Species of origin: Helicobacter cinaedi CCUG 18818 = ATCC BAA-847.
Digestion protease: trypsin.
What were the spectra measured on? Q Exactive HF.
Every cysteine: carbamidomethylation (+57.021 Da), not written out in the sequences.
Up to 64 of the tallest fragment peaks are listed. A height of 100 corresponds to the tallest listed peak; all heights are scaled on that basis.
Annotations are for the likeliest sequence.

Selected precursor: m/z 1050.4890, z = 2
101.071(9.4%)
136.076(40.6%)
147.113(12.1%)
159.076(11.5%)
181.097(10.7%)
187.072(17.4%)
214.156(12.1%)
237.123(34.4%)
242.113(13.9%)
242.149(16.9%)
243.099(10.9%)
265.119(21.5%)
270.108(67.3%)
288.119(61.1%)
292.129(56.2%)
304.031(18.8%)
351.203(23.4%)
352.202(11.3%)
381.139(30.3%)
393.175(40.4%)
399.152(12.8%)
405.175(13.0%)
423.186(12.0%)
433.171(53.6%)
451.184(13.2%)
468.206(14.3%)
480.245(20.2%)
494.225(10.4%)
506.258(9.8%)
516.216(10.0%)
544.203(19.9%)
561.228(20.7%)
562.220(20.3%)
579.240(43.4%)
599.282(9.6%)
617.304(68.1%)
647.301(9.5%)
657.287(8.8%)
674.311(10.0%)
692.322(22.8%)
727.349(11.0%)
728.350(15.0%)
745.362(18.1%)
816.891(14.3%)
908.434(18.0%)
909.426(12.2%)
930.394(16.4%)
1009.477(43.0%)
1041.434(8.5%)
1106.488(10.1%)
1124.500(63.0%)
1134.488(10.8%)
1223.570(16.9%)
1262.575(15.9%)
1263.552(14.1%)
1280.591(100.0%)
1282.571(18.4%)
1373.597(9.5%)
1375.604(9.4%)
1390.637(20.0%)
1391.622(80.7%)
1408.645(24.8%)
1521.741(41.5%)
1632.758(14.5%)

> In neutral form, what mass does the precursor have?
With 1.00728 as the proton mass, (m/z − 1.00728) × 2 = 2098.963 Da.

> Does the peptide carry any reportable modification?
Yes. To be listed: deamidation on N1.

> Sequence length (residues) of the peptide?
18 residues.

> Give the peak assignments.
y_1 +K at 147.113, y_3 +GF at 351.203, y_4 +E at 480.245, y_5 +H at 617.304, y_6 +Q at 745.362, y_7 +Y at 908.434, y_8 +T at 1009.477, y_9 +D at 1124.500, y_10 +V at 1223.570, y_11 +G at 1280.591, y_12 +Q at 1408.645, y_13 +I at 1521.741, b_2 +N(+0.98)A at 187.072, b_3 +T at 288.119, b_4 +Y at 451.184, b_5 +Q at 579.240, b_6 +I at 692.322, y_6-H2O at 727.349, y_9-H2O at 1106.488, y_11-H2O at 1262.575, y_11-NH3 at 1263.552, y_12-H2O at 1390.637, y_12-NH3 at 1391.622, y_14-NH3 at 1632.758, y_14-NH3++ at 816.891, b_3-H2O at 270.108, b_4-H2O at 433.171, b_5-H2O at 561.228, b_5-NH3 at 562.220, b_6-H2O at 674.311, a_2 at 159.076, a_4 at 423.186, int. QI-CO at 214.156, int. TY-CO at 237.123, int. QI at 242.149, int. TY at 265.119, int. YQ at 292.129, int. TYQ at 393.175, int. TYQI at 506.258, imm(Q) at 101.071, imm(Y) at 136.076

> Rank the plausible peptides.
N(+0.98)ATYQIQGVDTYQHEGFK
Confidence: 0.99

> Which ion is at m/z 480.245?
Ion y_4 is the peak at m/z 480.245: the last 4 residues (EGFK), charge 1+.

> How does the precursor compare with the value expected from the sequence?
Error in ppm: +1.8 (calculated m/z 1050.4871).